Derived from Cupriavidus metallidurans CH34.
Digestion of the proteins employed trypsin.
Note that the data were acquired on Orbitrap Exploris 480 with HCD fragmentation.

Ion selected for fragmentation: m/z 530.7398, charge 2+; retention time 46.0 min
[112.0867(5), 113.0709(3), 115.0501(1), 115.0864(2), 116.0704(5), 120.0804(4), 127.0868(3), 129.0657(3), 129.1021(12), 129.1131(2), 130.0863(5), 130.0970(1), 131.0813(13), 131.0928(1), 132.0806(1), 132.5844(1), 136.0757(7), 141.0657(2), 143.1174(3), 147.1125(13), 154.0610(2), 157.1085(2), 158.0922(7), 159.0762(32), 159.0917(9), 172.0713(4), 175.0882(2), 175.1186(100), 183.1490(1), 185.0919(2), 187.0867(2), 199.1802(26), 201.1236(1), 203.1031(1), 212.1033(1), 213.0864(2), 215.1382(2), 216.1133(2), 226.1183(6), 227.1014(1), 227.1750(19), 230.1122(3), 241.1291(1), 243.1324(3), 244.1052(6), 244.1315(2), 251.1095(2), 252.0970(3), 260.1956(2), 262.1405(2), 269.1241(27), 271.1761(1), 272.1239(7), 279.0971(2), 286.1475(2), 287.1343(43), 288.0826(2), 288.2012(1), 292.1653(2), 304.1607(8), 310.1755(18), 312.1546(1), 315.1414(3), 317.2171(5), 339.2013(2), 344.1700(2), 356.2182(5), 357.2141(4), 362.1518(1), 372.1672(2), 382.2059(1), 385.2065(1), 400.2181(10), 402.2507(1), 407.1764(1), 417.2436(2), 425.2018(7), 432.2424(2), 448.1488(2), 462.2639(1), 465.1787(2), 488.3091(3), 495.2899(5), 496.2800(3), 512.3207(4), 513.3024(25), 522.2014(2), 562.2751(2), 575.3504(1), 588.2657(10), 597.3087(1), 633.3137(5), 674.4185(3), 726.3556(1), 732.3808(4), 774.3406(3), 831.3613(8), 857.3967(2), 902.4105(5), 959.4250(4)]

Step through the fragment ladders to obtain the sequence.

A neutral mass of 1059.465 Da follows from the precursor at m/z 530.7398 with charge 2+.

We read the y series from the C-terminus, starting from water plus a proton (19.018):
y1 147.1125: +128.0947 = K
y2 310.1755: +163.0630 = Y
y3 425.2018: +115.0263 = D
y4 588.2657: +163.0639 = Y
y5 774.3406: +186.0749 = W
y6 831.3613: +57.0207 = G
y7 902.4105: +71.0492 = A
y8 959.4250: +57.0145 = G
How far from the last y ion to MH+? 101.05 = T

b series, N-terminal end first, starting from the mass of a proton (1.007):
b2 159.0762: +158.0689 = tentatively A + S, or G + T, order unknown
b3 230.1122: +71.0360 = A
b4 287.1343: +57.0221 = G

The matched peptide is TGAGWYDYK, calculated mass 1059.466 Da.

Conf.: secure
Annotation: 287.13: b4 | 159.08: b2 | 269.12: b4-H2O | 310.18: y2 | 147.11: y1 | 131.08: a2 | 129.10: y1-H2O | 588.27: y4 | 159.09: immonium W | 831.36: y6 | 136.08: immonium Y | 425.20: y3 | 130.09: y1-NH3 | 902.41: y7 | 959.43: y8 | 774.34: y5 | 230.11: b3 | 141.07: b2-H2O | 465.18: int(WYD) | 372.17: int(GAGW) | 292.17: y2-H2O | 212.10: b3-H2O | 407.18: y6-H2O^2